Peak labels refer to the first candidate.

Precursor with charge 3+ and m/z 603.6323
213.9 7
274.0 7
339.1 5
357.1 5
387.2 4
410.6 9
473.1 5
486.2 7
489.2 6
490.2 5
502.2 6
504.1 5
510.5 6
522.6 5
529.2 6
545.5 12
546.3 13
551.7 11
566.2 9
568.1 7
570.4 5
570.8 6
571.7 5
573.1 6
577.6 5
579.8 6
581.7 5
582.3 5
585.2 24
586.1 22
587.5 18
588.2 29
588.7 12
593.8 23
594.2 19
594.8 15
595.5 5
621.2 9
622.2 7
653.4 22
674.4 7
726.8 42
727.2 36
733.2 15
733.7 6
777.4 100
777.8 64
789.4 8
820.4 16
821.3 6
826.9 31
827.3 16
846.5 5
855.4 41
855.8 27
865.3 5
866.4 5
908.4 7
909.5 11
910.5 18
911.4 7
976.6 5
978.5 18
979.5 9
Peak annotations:
y6 820.4
y6 2+ 410.6
y11 2+ 653.4
y12 2+ 726.8
y13 2+ 777.4
y14 2+ 826.9
y14 3+ 551.7
y15 2+ 855.4
b4 357.1
b7 674.4
b8 789.4
b4-H2O 339.1
b6-H2O 585.2
y6 iso1 821.3
Sequences that fit:
- VGVTFVADVTPYEHM(+15.99)K (0.98)
Mods: oxidation on M15; Chemical formula: C82H125N19O25S; Theoretical neutral mass: 1807.8815 Da; Mass error: -3.5 ppm; Bonds covered: 8 of 15; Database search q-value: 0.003; Order not fixed by the main ion series: V6-A7, V9-T10, P11-K16

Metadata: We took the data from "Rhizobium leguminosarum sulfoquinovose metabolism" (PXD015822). The material is from Rhizobium cf. leguminosarum. Experimental condition: material: whole cell lysate; treatment: sulfoquinovose. enzyme=trypsin. Instrument used: LTQ Orbitrap Elite. Fragmentation used: CID. MS2 resolution: low (0.5 m/z tolerance).